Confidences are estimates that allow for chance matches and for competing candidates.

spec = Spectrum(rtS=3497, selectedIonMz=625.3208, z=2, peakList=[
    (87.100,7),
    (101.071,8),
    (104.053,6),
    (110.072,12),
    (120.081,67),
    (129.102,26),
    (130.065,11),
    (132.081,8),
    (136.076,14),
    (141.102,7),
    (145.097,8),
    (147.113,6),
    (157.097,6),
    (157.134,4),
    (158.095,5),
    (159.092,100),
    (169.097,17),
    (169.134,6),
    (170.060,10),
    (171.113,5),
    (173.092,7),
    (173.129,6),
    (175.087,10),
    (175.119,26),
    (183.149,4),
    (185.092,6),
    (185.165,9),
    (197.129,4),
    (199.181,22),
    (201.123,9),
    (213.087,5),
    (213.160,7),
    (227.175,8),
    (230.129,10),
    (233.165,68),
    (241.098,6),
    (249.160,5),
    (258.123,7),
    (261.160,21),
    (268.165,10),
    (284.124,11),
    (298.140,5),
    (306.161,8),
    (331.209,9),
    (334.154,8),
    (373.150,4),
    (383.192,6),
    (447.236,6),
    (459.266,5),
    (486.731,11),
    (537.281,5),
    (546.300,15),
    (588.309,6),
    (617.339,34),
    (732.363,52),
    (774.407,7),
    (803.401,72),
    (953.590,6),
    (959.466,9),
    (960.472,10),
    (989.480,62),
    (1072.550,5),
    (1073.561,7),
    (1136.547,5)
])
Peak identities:
- Q immonium, 101.071
- F immonium, 120.081
- GV-CO internal, 129.102
- GV internal, 157.097
- y1-NH3+, 158.095
- W immonium, 159.092
- y1+, 175.119
- WA-CO internal, 230.129
- a2+, 233.165
- WA internal, 258.123
- b2+, 261.160
- FW-CO internal, 306.161
- y3+, 331.209
- FW internal, 334.154
- WAD internal, 373.150
- b3+, 447.236
- y4+, 459.266
- y9-NH3++, 486.731
- y5+, 546.300
- y6+, 617.339
- y7+, 732.363
- y8+, 803.401
- y9+, 989.480
- y10+, 1136.547
Assignment: LFWADASQGVR
Assignment confidence: almost certain
Molecular formula: C57H84N16O16
Explained intensity: 67%
Backbone bonds with an ion: 9 of 10
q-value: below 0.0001
Protein: FHA domain protein (MXAN_1361, Q1DCK5)
Residues whose order the peaks leave open: G9-V10

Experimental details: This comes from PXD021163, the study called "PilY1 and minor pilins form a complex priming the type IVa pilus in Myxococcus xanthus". The sample was taken from Myxococcus xanthus DK 1622. Conditions of this sample: strain: DK1622 derivative. Proteins were cut into peptides with trypsin. Acquired on Q Exactive.